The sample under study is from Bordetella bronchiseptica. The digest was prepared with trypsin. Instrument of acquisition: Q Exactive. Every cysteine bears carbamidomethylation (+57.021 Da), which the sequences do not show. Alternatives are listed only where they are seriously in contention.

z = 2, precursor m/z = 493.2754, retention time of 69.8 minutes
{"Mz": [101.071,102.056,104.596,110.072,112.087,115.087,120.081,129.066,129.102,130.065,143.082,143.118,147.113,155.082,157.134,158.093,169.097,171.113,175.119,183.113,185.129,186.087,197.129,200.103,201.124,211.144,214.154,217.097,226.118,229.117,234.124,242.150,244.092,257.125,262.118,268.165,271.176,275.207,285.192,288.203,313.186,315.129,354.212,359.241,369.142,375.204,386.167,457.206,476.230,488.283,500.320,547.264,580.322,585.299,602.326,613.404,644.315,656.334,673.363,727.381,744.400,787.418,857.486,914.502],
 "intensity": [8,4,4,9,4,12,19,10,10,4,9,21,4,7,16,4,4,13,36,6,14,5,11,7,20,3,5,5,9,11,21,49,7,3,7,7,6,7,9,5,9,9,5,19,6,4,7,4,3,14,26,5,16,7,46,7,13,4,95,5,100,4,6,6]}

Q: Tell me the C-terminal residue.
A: Arginine [R].

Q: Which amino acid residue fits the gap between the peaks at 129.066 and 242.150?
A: gap=113.084; residue=leucine or isoleucine (L/I); residue mass=113.084

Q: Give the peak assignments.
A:
* 744.400 = y7
* 673.363 = y6
* 242.150 = b3
* 602.326 = y5
* 175.119 = y1
* 143.118 = int GL-CO
* 359.241 = y3
* 157.134 = int LA-CO
* 185.129 = int LA
* 488.283 = y4
* 171.113 = int GL
* 115.087 = int AA-CO
* 129.066 = b2
* 313.186 = b4
* 315.129 = int ANE
* 285.192 = a4
* 143.082 = int AA
* 101.071 = a2
* 244.092 = int NE
* 386.167 = int AANE
* 585.299 = y5-NH3
* 914.502 = y9
* 857.486 = y8
* 271.176 = y2-NH3
* 288.203 = y2
* 214.154 = a3
* 186.087 = int AN
* 727.381 = y7-NH3
* 102.056 = Imm-E
* 158.093 = y1-NH3
* 656.334 = y6-NH3
* 112.087 = Imm-R-NH3
* 257.125 = int AAN

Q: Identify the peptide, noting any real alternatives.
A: {"AGLAANEAIR": 0.99}

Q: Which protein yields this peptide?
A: Chaperone protein HtpG (htpG, Q7WQ31), residues 150 to 159.

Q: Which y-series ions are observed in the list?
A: y1, y2, y3, y4, y5, y6, y7, y8 and y9.

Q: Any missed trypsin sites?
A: Missed cleavages: none.